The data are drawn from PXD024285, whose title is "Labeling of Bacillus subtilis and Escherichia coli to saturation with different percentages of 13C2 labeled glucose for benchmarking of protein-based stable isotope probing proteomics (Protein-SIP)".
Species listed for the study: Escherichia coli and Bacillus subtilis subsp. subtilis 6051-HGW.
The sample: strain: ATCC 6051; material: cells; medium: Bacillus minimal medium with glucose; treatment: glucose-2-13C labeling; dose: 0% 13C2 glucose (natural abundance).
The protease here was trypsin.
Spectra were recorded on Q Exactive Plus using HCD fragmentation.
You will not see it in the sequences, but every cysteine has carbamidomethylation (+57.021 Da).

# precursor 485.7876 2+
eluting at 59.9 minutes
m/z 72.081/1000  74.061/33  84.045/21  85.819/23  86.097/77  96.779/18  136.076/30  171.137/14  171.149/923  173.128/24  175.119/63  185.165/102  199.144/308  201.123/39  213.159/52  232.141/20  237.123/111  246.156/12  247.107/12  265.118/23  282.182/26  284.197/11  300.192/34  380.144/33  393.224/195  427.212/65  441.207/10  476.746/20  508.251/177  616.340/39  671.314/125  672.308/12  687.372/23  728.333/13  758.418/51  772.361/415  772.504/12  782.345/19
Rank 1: VLAAGVIDGR (firm, 99%)
Calculated mass: 969.5607 Da; Explained intensity: 34%; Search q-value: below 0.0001; Precursor neutral mass: 969.561 Da
Fragment annotation: 72.08: immonium V | 86.10: immonium L/I | 175.12: y1 | 185.17: a2 | 213.16: b2 | 232.14: y2 | 284.20: b3 | 616.34: y6 | 687.37: y7 | 758.42: y8
Probable co-eluting peptide: VVTYDFAR (2+), giving 199.14: b2 | 246.16: y2 | 300.19: b3 | 393.22: y3 | 508.25: y4 | 671.31: y5 | 772.36: y6